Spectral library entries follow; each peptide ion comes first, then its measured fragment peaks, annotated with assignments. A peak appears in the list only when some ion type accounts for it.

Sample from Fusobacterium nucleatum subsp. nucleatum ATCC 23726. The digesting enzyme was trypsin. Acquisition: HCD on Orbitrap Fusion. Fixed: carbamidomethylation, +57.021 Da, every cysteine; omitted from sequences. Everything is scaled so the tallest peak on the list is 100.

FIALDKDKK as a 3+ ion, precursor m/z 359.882
[
{120.080, 100%} <F immonium>
{129.102, 30%} <y1-18>
{130.086, 6%} <y1-17>
{147.112, 9%} <y1>
{157.133, 32%} <int IA-28>
{185.128, 10%} <int IA>
{229.120, 2%} <int LD>
{233.165, 23%} <a2>
{244.130, 16%} <int DK>
{257.198, 4%} <y2-18>
{258.184, 2%} <y2-17>
{261.160, 2%} <b2>
{275.209, 15%} <y2>
{300.155, 2%} <int ALD>
{372.226, 6%} <y3-18>
{373.726, 3%} <y6^2>
{390.235, 8%} <y3>
{409.241, 2%} <y7^2>
{472.242, 5%} <int LDKD>
{487.255, 5%} <int DKDK>
{500.320, 2%} <y4-18>
{518.332, 7%} <y4>
{615.348, 3%} <y5-18>
{633.358, 13%} <y5>
{746.444, 5%} <y6>
{817.483, 5%} <y7>
]
Chance of being right: 99%

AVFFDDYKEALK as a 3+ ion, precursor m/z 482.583
[
{129.102, 31%} <y1-18>
{130.086, 17%} <y1-17>
{136.076, 17%} <Y immonium>
{143.118, 100%} <a2>
{147.112, 24%} <y1>
{171.113, 24%} <b2>
{260.197, 10%} <y2>
{378.132, 15%} <int FDD>
{442.269, 11%} <y4-18>
{460.281, 15%} <y4>
{491.246, 11%} <y8^2>
{564.788, 12%} <y9^2>
{588.373, 10%} <y5>
{638.324, 7%} <y10^2>
{751.438, 15%} <y6>
{866.468, 12%} <y7>
{981.494, 41%} <y8>
]
Chance of being right: 99%